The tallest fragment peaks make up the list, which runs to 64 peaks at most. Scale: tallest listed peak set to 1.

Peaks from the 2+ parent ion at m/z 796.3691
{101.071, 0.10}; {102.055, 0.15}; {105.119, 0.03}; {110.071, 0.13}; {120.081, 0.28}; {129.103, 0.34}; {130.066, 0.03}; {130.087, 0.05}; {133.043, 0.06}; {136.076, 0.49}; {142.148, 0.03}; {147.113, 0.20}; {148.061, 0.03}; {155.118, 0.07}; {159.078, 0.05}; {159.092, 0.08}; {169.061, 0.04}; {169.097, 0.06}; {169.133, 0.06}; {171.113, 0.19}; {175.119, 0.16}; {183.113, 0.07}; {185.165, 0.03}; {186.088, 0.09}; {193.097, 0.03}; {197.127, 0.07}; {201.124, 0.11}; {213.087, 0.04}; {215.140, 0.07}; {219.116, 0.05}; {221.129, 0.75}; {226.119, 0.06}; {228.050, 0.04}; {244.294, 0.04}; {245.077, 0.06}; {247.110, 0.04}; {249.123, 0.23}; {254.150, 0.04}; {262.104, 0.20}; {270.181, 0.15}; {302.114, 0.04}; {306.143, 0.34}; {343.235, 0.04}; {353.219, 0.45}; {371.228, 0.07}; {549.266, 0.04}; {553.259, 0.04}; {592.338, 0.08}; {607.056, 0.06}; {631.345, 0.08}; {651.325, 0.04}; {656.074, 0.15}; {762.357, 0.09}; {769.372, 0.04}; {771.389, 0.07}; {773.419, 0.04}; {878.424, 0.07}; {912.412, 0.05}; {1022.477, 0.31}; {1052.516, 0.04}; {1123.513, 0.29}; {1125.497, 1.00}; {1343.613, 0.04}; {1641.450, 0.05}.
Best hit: TFGYTGSDLTELC[Carbamidomethyl]K
Match probability: 99%
Precursor error: +0.0 ppm
Intensity explained: 44%
Bonds covered: 7 of 13
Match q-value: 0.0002
Source protein: AAA+ ATPase domain-containing protein (Tb05.28F8.390, Q57W41)
Protein positions: 283-296
Protein's organism: Trypanosoma brucei
Measured neutral mass: 1590.724 Da
Order not shown by the fragments: T1-F2, G6-S7, D8-T10, E11-C13
Ion assignments: a2 at 221.129, immonium Y at 136.076, b3 at 306.143, y1-H2O at 129.103, y9 at 1022.477, y10 at 1123.513, immonium F at 120.081, b2 at 249.123, y1 at 147.113, immonium E at 102.055, y7 at 878.424, immonium C(cam) at 133.043, y1-NH3 at 130.087, y12 at 1343.613, y4 at 549.266, y10-H2O^2 at 553.259

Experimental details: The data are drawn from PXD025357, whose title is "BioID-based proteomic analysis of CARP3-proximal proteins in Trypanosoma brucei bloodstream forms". Species: Trypanosoma brucei. BioID streptavidin enrichment; short SDS-PAGE single band, reduction, alkylation, in-gel trypsin digest; nanoLC C18 108 min gradient on Q Exactive, positive mode, top-12 data-dependent HCD. Sample details: material: cells; time: bloodstream form. For digestion, trypsin was used. Analysis was carried out on Q Exactive. Fragments with a clear isotope pattern were recalculated as singly charged ions.